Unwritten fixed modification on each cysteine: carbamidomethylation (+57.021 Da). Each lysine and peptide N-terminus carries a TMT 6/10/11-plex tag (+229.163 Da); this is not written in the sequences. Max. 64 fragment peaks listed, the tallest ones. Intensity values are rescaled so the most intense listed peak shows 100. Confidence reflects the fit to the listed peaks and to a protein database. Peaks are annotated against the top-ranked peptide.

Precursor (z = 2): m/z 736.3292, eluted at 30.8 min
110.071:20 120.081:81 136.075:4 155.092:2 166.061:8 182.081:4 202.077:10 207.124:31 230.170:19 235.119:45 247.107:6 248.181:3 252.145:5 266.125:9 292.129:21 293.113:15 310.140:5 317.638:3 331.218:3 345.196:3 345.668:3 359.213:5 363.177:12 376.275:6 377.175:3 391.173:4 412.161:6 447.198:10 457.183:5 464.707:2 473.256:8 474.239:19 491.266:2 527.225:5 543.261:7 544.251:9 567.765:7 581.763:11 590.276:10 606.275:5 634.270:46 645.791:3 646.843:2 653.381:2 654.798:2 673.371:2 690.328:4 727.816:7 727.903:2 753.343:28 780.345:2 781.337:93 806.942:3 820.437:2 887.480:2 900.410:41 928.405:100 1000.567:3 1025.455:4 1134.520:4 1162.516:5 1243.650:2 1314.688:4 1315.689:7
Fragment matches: [(928.405, "b5"), (781.337, "b4"), (120.081, "imm F"), (634.270, "b3"), (235.119, "internal-PH"), (900.410, "a5"), (207.124, "internal-PH-28"), (753.343, "a4"), (292.129, "y2-18"), (110.071, "imm H"), (474.239, "b2"), (230.170, "whole tag"), (293.113, "y2-17"), (363.177, "internal-PHQ"), (581.763, "b7^2"), (447.198, "y3"), (544.251, "y4"), (266.125, "internal-HQ"), (727.816, "precursor-17^2"), (1162.516, "b7"), (359.213, "b1"), (606.275, "a3"), (310.140, "y2"), (527.225, "y4-17"), (182.081, "y1"), (136.075, "imm Y"), (1025.455, "b6"), (1134.520, "a7"), (645.791, "b8^2"), (331.218, "a1")]
Peptide call: EDCFFPHQY (99%)
Precursor error: -0.2 ppm; Explained intensity: 82%; Cleavages seen: 8 of 8; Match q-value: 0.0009; Order taken from the database: none

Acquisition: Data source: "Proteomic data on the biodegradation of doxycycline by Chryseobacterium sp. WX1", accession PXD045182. Sample from Chryseobacterium sp. P567. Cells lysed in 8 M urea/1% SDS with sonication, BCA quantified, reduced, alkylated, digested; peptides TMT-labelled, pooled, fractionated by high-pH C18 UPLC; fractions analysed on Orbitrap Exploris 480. The sample: strain: WX1; material: cells; time: 24 h; medium: doxycycline degradation medium. For digestion, trypsin was used. MS2 spectra: HCD, acquired on Orbitrap Exploris 480.